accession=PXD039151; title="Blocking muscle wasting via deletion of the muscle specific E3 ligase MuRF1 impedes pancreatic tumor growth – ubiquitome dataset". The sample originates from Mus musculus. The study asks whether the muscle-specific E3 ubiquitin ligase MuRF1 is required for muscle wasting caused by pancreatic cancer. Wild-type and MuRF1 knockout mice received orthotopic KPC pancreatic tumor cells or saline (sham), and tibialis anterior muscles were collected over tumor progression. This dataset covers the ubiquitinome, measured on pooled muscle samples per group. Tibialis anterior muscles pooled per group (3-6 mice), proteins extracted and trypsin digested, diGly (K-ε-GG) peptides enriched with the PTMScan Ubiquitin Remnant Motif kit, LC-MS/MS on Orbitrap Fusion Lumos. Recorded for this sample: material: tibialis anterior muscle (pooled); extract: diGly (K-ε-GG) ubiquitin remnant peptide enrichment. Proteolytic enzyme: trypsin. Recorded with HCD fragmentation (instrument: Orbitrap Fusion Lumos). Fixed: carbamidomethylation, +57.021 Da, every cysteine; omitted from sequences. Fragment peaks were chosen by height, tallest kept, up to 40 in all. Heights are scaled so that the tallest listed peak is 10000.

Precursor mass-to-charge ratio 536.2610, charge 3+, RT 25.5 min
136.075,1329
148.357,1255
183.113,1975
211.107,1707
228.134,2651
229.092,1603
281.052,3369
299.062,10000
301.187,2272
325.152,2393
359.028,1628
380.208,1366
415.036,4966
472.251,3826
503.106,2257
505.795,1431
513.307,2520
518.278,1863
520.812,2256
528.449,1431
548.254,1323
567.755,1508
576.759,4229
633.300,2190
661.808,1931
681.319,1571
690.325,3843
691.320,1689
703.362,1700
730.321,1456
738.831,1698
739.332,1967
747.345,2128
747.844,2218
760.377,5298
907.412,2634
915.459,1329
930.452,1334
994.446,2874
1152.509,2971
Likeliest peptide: LNGGLGTSM(+15.99)GCK(+114.04)GPK, probability 0.60; or LNGGLGTSM(+15.99)GCKGPK(+114.04), probability 0.35
The fragments leave the site open.
Species: Mus musculus
Precursor neutral mass: 1605.761 Da
Ions assigned (best match): 760.38: y6; 576.76: y10²⁺; 690.33: y13²⁺; 1152.51: y10; 994.45: y8; 228.13: b2; 907.41: y7; 325.15: b4-NH3; 301.19: y3; 747.84: y14²⁺+i; 633.30: y11²⁺; 747.35: y14²⁺; 739.33: y14-NH3²⁺+i; 661.81: y12²⁺; 211.11: b2-NH3; 703.36: y5; 738.83: y14-NH3²⁺; 229.09: int(NGG); 681.32: y13-H2O²⁺; 567.76: y10-H2O²⁺; 548.25: y9²⁺